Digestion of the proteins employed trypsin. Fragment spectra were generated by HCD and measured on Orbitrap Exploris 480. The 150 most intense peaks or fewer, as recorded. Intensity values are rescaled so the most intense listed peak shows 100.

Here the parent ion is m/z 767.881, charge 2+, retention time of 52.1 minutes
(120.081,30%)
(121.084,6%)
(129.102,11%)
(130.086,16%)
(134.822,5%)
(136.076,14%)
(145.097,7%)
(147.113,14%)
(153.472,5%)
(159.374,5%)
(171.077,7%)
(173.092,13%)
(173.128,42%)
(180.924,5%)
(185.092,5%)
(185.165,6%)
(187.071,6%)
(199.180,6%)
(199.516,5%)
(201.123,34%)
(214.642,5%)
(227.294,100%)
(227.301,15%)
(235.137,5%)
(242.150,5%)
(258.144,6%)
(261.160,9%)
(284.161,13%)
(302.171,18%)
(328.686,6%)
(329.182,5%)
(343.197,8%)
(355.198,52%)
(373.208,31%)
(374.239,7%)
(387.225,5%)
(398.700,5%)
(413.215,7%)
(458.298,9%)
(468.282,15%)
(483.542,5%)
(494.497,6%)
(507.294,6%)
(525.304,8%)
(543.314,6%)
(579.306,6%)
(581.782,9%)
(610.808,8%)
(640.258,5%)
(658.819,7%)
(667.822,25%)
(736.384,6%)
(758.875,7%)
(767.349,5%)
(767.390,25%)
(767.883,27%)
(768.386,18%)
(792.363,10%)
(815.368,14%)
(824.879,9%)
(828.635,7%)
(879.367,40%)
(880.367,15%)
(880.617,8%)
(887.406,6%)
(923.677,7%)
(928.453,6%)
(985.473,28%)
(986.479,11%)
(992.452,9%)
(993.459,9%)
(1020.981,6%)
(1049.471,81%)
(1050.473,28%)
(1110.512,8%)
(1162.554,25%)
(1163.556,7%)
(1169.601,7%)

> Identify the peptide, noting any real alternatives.
TVTAIGIGDM[Oxidation]FHEK [99%]

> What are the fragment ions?
120.081 imm(F); 121.084 imm(F) M+1; 129.102 y1-H2O; 130.086 y1-NH3; 145.097 internal TA-CO; 147.113 y1; 173.092 internal TA; 173.128 a2; 201.123 b2; 242.150 internal AIG; 258.144 y2-H2O; 284.161 b3-H2O; 302.171 b3; 343.197 internal TAIG; 355.198 b4-H2O; 373.208 b4; 413.215 y3; 468.282 b5-H2O; 525.304 b6-H2O; 543.314 b6; 581.782 y10^2; 658.819 y12-H2O^2; 667.822 y12^2; 758.875 precursor-H2O^2; 767.883 precursor^2; 768.386 precursor^2 M+1; 815.368 y7-CH4SO; 879.367 y7; 880.367 y7 M+1; 928.453 y8-CH4SO; 985.473 y9-CH4SO; 986.479 y9-CH4SO M+1; 992.452 y8; 993.459 y8 M+1; 1049.471 y9; 1050.473 y9 M+1; 1162.554 y10; 1163.556 y10 M+1; 1169.601 y11-CH4SO

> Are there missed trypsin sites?
No missed sites.

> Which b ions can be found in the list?
b2, b3, b4 and b6.